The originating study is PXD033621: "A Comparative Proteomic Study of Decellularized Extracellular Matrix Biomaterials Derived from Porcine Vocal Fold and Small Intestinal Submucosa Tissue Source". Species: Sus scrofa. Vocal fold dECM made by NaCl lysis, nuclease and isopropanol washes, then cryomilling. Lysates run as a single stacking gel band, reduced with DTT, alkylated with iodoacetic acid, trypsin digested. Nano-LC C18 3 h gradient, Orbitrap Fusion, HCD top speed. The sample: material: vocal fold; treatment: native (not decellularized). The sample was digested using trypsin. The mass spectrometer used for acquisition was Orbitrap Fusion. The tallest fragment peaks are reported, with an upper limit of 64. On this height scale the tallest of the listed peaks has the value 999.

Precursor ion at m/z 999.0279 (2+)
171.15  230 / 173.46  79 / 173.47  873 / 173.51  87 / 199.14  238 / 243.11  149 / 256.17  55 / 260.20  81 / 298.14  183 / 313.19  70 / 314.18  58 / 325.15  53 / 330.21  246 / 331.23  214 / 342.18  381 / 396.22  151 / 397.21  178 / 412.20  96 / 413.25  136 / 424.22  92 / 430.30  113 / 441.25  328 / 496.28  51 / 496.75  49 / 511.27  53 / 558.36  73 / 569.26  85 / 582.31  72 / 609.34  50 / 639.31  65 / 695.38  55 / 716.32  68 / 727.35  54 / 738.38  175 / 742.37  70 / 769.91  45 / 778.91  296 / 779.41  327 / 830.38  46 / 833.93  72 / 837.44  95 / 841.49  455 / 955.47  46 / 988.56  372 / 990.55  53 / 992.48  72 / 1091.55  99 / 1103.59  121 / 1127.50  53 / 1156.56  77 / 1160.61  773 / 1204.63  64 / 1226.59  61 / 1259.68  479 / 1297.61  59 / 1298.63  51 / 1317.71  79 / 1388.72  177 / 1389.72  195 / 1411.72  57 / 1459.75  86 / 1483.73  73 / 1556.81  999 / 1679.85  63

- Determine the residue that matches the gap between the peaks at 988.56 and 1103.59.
  The spacing comes out at 115.03. That corresponds to aspartate (D), residue mass 115.03.

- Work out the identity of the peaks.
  {"171.15": "a2", "199.14": "b2", "243.11": "int. GGQ", "256.17": "b3", "260.20": "y2", "298.14": "int. PAE", "313.19": "b4", "331.23": "y3", "342.18": "int. VGGQ", "397.21": "int. PAEV", "412.20": "int. PWQ", "413.25": "a5", "424.22": "b5-NH3", "430.30": "y4", "441.25": "b5", "511.27": "int. PWQV", "558.36": "y5", "569.26": "int. PAEVGD", "582.31": "int. PWQVA", "609.34": "b7", "738.38": "b8", "769.91": "y14-H2O 2+", "778.91": "y14 2+", "779.41": "y14 2+ M+1", "833.93": "y15-H2O 2+", "837.44": "b9", "841.49": "y7", "988.56": "y8", "1103.59": "y9", "1156.56": "b12", "1160.61": "y10", "1259.68": "y11", "1388.72": "y12", "1389.72": "y12 M+1", "1459.75": "y13", "1556.81": "y14"}

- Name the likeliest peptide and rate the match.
    VVGGQPAEVGDFPWQVAIK, probability 99%

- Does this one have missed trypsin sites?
  None.

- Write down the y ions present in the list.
  y2, y3, y4, y5, y7, y8, y9, y10, y11, y12, y13 and y14.